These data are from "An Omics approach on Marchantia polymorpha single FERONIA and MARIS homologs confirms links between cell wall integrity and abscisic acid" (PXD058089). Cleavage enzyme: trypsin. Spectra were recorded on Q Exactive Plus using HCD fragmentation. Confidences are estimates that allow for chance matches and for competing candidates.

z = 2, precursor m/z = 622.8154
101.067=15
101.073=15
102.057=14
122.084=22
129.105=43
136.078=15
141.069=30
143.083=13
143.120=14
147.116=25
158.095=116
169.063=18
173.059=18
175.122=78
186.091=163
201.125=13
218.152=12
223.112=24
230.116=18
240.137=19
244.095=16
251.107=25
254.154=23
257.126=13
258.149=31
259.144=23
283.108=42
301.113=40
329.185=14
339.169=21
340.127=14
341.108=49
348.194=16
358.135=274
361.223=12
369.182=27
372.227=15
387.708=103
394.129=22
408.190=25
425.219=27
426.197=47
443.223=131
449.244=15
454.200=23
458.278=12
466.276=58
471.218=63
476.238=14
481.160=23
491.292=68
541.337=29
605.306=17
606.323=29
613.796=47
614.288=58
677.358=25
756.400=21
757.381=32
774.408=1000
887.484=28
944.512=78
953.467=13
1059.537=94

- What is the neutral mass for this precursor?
  1243.616 Da = 2 × (m/z − 1.00728).

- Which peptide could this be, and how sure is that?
  NADGIPADSTKR - almost certain, 99%

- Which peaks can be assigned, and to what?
  y(4) 491.292, y(5) 606.323, y(6) 677.358, y(7) 774.408, y(7)²⁺ 387.708, y(8) 887.484, y(9) 944.512, y(10) 1059.537, b(3) 301.113, b(4) 358.135, b(5) 471.218, y(7)-H2O 756.400, y(7)-NH3 757.381, b(2)-NH3 169.063, b(4)-H2O 340.127, b(4)-NH3 341.108, a(5) 443.223

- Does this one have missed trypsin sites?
  The sequence shows 1: after K11.

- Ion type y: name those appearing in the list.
  y4, y5, y6, y7, y8, y9 and y10.

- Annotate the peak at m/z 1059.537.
  For m/z 1059.537, the assignment is y(10): the last 10 residues (DGIPADSTKR), charge 1+.